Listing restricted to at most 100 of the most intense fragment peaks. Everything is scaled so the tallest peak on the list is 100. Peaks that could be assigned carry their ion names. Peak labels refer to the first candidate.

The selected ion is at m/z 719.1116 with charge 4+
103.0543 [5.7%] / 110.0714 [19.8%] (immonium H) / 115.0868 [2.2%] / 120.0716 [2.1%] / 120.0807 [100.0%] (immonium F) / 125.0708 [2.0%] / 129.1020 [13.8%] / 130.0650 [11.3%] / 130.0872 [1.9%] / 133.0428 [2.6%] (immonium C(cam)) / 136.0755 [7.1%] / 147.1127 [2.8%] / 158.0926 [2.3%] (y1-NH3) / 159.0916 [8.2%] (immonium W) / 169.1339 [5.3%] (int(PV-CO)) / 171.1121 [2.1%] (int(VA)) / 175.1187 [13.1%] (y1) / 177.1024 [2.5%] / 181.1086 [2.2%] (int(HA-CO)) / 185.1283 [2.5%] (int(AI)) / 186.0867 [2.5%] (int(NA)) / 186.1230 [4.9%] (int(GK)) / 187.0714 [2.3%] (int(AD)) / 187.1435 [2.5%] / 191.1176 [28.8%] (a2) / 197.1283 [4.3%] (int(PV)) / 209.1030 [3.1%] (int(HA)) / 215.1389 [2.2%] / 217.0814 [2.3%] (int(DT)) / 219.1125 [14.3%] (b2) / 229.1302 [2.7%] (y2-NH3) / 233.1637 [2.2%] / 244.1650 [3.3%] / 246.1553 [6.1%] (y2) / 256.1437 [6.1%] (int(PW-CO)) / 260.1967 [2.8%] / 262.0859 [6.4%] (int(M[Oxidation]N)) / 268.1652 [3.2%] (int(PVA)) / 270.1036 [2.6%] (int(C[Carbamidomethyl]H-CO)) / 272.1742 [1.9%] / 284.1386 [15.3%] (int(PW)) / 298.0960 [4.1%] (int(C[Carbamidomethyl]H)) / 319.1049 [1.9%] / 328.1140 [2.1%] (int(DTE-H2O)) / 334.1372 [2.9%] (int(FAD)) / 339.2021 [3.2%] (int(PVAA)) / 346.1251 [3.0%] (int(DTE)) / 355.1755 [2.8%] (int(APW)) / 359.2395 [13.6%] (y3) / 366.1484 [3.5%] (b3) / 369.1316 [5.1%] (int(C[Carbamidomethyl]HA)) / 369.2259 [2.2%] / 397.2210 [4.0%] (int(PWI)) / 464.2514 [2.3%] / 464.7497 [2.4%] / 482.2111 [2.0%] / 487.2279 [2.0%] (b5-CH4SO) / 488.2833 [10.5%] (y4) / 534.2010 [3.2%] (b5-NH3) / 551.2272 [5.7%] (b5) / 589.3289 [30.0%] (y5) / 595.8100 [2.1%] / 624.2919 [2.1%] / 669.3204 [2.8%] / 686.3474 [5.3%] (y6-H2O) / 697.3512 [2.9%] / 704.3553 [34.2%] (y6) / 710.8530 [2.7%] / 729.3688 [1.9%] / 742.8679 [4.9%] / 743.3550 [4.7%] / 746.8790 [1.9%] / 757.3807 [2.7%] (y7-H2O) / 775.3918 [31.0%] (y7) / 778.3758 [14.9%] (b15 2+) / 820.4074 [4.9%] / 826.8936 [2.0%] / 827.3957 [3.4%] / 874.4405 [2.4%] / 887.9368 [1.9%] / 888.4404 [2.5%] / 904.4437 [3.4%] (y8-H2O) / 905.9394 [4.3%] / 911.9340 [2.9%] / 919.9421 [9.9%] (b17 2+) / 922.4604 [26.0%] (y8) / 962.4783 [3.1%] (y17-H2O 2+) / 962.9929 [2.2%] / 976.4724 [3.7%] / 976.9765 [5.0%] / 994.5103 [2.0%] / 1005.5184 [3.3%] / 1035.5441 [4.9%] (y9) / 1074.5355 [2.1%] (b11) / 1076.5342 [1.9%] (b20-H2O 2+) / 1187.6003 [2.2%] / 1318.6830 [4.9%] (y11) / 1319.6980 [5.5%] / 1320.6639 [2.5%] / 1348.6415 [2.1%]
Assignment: AFM[Oxidation]NAGKPVAAIC[Carbamidomethyl]HAPWIFADTEIAR [0.99]
Modifications: oxidation on M3 and carbamidomethylation on C13
Chemical formula: C130H197N35O35S2
Mass error: +0.7 ppm
Share of listed intensity explained: 76%
Bonds covered: 14 of 25
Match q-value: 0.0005
Residues the ladder does not order: A1-F2, N4-A5, G6-A11, I12-A15, P16-W17

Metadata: The sample was digested using trypsin. Acquisition details: instrument Q Exactive, fragmentation HCD.